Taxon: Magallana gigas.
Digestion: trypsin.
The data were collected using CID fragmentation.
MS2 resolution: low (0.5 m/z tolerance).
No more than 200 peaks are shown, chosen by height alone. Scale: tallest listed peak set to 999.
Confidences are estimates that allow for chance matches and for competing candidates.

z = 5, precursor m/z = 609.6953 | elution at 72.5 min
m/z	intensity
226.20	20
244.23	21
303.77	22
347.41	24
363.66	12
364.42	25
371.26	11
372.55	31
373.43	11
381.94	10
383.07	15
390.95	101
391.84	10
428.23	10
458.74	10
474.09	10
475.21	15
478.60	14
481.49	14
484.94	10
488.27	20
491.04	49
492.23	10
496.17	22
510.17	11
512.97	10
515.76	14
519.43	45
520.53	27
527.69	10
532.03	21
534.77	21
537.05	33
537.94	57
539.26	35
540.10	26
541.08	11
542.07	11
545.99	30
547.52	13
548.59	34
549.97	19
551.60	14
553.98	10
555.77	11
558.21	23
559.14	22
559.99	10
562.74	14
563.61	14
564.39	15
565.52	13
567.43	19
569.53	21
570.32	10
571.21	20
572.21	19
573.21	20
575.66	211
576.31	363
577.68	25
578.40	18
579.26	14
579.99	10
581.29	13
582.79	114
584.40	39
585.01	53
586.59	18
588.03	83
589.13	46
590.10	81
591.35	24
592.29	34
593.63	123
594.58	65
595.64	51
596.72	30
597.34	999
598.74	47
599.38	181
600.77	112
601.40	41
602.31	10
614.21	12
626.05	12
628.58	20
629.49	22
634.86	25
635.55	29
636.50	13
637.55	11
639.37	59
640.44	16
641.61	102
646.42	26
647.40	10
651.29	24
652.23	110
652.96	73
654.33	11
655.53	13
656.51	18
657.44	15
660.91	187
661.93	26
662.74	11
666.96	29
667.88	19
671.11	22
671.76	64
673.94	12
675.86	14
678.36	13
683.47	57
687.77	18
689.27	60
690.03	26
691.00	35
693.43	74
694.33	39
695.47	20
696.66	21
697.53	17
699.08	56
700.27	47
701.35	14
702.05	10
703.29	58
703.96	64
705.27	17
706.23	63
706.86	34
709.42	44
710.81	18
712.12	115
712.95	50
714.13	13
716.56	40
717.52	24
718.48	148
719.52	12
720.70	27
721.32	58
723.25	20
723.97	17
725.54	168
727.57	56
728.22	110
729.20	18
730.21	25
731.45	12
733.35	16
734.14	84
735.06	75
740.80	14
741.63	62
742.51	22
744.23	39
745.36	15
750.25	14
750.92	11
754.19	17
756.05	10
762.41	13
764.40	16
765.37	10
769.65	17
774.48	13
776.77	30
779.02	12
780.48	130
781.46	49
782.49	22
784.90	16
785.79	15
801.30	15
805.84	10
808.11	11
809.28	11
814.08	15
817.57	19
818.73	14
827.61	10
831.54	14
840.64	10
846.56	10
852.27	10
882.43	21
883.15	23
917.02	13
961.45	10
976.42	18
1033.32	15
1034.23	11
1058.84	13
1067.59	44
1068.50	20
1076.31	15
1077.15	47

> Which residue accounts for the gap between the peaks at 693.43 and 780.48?
Spacing 87.05 -> serine (S), residue mass 87.03.

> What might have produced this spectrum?
1. M[Oxidation]SEQLLKDEDDDKSIWDSISSSFKPK	99%

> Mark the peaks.
244.23,y2
390.95,y7++
519.43,y4
575.66,y15+++
641.61,y11++
660.91,b11++
693.43,y6
694.33,y6 iso1
718.48,b6 or b12++
734.14,y19+++
780.48,y7
781.46,y7 iso1

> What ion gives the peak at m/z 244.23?
m/z 244.23 is identified as y2, representing the last 2 residues (PK), charge 1+.

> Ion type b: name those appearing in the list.
b11.